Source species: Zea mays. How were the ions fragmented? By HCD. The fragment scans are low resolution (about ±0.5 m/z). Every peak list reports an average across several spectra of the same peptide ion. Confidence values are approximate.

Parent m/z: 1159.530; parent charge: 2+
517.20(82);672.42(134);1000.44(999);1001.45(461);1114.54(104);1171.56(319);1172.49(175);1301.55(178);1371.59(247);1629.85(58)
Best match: TPSEFQEQAEGNPNDGASGAAIK, probability 0.60 or anything else, probability 0.40
Ions assigned:
m/z 672.42: b6-H2O
m/z 1000.44: y11
m/z 1001.45: y11 iso1
m/z 1114.54: y12
m/z 1171.56: y13
m/z 1172.49: y13 iso1
m/z 1301.55: b12-NH3
m/z 1371.59: y15